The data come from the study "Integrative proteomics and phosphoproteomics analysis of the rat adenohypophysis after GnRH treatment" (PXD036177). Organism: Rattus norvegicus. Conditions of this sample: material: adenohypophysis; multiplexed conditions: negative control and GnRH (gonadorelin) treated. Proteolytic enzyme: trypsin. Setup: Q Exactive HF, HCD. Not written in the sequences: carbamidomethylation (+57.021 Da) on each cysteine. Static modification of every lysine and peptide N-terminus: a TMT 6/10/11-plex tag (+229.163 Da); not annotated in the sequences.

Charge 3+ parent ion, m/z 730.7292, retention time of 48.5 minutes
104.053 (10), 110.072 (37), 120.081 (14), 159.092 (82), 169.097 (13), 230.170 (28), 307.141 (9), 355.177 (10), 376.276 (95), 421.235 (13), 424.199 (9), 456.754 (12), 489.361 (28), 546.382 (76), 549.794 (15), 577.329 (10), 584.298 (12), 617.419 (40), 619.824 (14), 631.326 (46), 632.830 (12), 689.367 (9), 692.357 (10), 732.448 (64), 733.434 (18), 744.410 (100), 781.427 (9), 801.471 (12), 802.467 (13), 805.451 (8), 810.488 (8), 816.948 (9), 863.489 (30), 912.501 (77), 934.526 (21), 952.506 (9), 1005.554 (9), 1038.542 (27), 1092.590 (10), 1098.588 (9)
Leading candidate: ANTDLPAWSAAMDAGLK
Confidence: 0.99
Other candidates: -
Calculated mass: 2189.1556 Da
Precursor mass error: +4.6 ppm
Explained intensity: 72%
Backbone bonds with an ion: 12 of 16
Protein: Triokinase/FMN cyclase (Tkfc, Q4KLZ6)
Precursor neutral mass: 2189.166 Da
Identified fragments:
104.053 10 immonium M
110.072 37 ?
120.081 14 ?
159.092 82 immonium W
169.097 13 int PA
230.170 28 cleaved tag
307.141 9 ?
355.177 10 int PAW
376.276 95 y1
421.235 13 ?
424.199 9 ?
456.754 12 ?
489.361 28 y2
546.382 76 y3
549.794 15 ?
577.329 10 ?
584.298 12 ?
617.419 40 y4
619.824 14 ?
631.326 46 b4
632.830 12 ?
689.367 9 ?
692.357 10 ?
732.448 64 y5
733.434 18 ?
744.410 100 b5
781.427 9 ?
801.471 12 ?
802.467 13 ?
805.451 8 ?
810.488 8 ?
816.948 9 ?
863.489 30 y6
912.501 77 b7
934.526 21 y7
952.506 9 ?
1005.554 9 y8
1038.542 27 ?
1092.590 10 y9
1098.588 9 b8